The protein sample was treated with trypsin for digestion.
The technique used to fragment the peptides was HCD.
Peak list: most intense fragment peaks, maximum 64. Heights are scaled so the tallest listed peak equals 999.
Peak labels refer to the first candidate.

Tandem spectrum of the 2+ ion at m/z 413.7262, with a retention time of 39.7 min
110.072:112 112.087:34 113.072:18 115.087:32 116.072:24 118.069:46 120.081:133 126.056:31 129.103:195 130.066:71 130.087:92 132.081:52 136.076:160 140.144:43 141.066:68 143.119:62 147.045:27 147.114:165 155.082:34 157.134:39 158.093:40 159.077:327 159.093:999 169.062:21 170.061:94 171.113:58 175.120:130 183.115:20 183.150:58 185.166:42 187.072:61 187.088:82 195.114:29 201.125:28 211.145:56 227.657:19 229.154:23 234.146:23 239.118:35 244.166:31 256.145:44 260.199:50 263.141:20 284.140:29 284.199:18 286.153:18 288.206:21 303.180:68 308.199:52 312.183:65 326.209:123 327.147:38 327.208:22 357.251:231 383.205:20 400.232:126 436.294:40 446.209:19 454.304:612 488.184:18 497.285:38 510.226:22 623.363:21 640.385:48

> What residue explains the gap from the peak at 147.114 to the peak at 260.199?
The gap amounts to 113.085; the matching residue is leucine or isoleucine (L/I) at residue mass 113.084.

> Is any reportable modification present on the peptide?
No, none to report.

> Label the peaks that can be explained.
147.114: y1
260.199: y2
357.251: y3
454.304: y4
227.657: y4²⁺
640.385: y5
187.072: b2
129.103: y1-H2O
130.087: y1-NH3
436.294: y4-H2O
623.363: y5-NH3
312.183: y5-NH3²⁺
169.062: b2-H2O
159.077: a2
183.150: int(PL-CO)
195.114: int(PP)
211.145: int(PL)
256.145: int(WP-CO)
284.140: int(WP)
308.199: int(PPL)
159.093: Imm-W

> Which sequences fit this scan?
- DAWPPLK, 0.98